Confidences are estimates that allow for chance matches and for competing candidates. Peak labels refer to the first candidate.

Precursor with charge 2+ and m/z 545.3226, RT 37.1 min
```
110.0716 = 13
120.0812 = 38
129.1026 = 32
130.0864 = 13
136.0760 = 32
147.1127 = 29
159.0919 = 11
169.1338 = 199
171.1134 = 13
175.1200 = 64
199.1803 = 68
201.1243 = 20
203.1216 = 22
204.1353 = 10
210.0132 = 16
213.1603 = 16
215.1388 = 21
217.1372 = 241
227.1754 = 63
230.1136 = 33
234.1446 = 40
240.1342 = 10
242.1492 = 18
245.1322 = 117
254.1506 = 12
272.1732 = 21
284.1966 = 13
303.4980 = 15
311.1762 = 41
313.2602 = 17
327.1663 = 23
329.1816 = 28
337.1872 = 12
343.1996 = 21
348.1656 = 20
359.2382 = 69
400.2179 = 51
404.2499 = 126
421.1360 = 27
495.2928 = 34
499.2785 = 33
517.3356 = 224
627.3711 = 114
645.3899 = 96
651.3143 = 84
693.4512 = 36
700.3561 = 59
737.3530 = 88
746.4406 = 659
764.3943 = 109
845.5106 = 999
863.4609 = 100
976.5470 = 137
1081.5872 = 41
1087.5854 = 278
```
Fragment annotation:
147.1127: y1
234.1446: y2
404.2499: y4
517.3356: y5
645.3899: y6
746.4406: y7
845.5106: y8
976.5470: y9
245.1322: b2
129.1026: y1-H2O
130.0864: y1-NH3
217.1372: a2
171.1134: internal LG
201.1243: internal VT
230.1136: internal TQ
242.1492: internal QL
284.1966: internal LGL
329.1816: internal VTQ
343.1996: internal TQL
400.2179: internal TQLG
Putative peptide: LMVTQLGLSK 99%
PTMs: none; Formula: C48H88N12O14S; Theoretical neutral mass: 1088.6264 Da; Precursor mass error: +3.9 ppm; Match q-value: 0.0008; Measured neutral mass: 1088.631 Da

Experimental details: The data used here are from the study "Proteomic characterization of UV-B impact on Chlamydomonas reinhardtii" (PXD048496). In terms of species, the sample is from Chlamydomonas reinhardtii. Experimental condition: material: cells, membrane-enriched pellet; treatment: UV-B; time: 16 h; medium: High Salt Medium. Proteins were cut into peptides with trypsin. These spectra were measured on Q Exactive HF.